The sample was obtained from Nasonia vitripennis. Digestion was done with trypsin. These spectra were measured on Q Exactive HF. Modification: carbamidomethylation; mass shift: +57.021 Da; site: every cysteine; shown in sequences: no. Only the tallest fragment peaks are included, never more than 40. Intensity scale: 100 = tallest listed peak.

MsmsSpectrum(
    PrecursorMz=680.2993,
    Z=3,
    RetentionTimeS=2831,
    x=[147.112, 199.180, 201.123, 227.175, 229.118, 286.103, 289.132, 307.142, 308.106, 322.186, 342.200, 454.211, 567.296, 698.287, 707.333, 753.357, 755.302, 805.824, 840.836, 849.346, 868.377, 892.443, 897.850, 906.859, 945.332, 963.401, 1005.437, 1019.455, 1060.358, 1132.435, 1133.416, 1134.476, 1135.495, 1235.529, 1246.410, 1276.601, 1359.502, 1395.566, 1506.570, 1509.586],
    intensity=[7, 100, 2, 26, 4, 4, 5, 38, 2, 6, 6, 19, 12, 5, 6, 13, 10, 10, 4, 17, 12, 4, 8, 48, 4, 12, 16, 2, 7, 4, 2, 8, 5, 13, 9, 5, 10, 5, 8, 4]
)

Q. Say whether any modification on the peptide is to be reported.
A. None to report.

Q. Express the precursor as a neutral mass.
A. 2037.876 Da, which is the difference m/z − 1.00728 multiplied by 3.

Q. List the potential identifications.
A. LLDSTNCTEHDGELFCK [confident]

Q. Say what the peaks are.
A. 199.180 a2+, 906.859 y15++, 307.142 y2+, 227.175 b2+, 454.211 y3+, 849.346 y14++, 1005.437 y8+, 753.357 y6+, 1235.529 y10+, 868.377 y7+, 567.296 y4+, 963.401 y16++, 755.302 y12++, 805.824 y13++, 1134.476 y9+, 897.850 y15-H2O++, 147.112 y1+, 342.200 b3+, 698.287 y11++, 1395.566 y11+, 289.132 y2-H2O+, 840.836 y14-NH3++, 229.118 internal LD, 1509.586 y12+, 201.123 internal LD-CO, 308.106 internal FC